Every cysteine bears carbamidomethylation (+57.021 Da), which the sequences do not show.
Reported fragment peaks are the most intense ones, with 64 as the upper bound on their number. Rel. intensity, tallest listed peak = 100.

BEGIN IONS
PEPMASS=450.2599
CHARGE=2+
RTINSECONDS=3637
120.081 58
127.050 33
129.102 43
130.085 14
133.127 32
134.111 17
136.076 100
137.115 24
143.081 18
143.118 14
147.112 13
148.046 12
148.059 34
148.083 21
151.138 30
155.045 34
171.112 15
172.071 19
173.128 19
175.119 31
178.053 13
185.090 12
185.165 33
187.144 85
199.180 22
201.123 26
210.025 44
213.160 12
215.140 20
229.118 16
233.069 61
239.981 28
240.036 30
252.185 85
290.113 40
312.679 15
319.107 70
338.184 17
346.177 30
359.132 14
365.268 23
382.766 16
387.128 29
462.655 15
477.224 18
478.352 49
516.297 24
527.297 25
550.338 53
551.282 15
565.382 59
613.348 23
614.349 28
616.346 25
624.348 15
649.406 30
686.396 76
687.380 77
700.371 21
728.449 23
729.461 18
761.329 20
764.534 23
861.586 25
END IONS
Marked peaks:
151.138,y1
252.185,y2
365.268,y3
478.352,y4
565.382,y5
728.449,y6
172.071,b2
133.127,y1-H2O
134.111,y1-NH3
155.045,b2-NH3
136.076,Imm-Y
Sequence: GNYSLITK[Label:2H(4)]
Match confidence: 99%
Mods: a SILAC label on K8; Chemical formula: C40H62[2H]4N10O13; Mass error: -1.0 ppm; Share of listed intensity explained: 24%; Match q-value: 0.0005; Protein match: Zinc finger CCCH domain-containing protein 18 (ZC3H18, Q86VM9); Species: Homo sapiens; Neutral mass: 898.505 Da; Stretches of unproven order: G1-N2

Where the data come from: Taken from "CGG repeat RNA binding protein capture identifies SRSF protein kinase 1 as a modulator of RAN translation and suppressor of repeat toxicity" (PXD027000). The sample was taken from Homo sapiens. The study captures proteins bound to CGG repeat RNA inside cells to find regulators of repeat-associated non-AUG (RAN) translation in FXTAS. HEK293T cells were SILAC-labelled, with light cells expressing a PP7-tagged AUG-nLuc control RNA, medium cells a CGG100 repeat RNA and heavy cells a GGGGCC70 repeat RNA. Tagged RNAs were pulled down via FLAG-tagged PP7 coat protein under basal conditions or after thapsigargin-induced stress, in two independent experiments. Experimental condition: strain: HEK293T; material: cells; extract: FLAG pull-down of PP7-tagged RNA. The proteins underwent trypsin digestion. Tandem mass spectra were obtained on Orbitrap Fusion by means of HCD fragmentation.